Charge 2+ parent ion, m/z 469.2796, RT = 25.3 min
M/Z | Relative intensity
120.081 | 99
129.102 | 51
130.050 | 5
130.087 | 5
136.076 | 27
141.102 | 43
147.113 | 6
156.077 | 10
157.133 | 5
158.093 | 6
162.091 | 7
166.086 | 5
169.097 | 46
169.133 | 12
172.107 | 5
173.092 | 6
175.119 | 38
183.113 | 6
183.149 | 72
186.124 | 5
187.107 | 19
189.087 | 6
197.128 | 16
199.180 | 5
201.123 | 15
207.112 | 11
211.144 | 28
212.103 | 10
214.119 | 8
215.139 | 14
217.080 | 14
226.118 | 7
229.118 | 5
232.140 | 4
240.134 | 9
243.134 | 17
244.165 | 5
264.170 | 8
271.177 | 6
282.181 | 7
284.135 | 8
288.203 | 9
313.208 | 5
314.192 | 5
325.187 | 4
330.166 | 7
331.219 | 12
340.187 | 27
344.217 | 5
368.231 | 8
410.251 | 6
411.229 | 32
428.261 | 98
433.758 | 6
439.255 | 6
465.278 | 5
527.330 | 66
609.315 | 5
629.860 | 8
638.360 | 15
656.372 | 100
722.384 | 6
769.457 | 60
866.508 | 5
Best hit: APIEVPVGR
Estimated confidence: 0.90
PTMs: none
Chemical formula: C42H72N12O12
Calculated mass: 936.5393 Da
Backbone bonds with an ion: 7 of 8
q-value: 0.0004
Precursor neutral mass: 936.545 Da
Specificity: one end was not made by the enzyme
Fragment ions:
  656.372 y6
  428.261 y4
  183.149 int. PI-28
  527.330 y5
  769.457 y7
  169.097 b2
  141.102 a2
  175.119 y1
  211.144 int. PI
  340.187 int. PIE
  243.134 int. IE
  197.128 int. VP
  638.360 y6-18
  201.123 int. EV-28
  215.139 int. IE-28
  169.133 int. VP-28
  264.170 y5^2
  282.181 b3
  439.255 int. PIEV
  158.093 y1-17
  433.758 y8^2
  410.251 y4-18
  229.118 int. EV
  866.508 y8
  232.140 y2

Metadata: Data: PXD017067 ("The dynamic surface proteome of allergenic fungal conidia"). Experimental condition: organism: Alternaria alternata; material: resting conidia. Digestion protease: trypsin. Spectra from Q Exactive.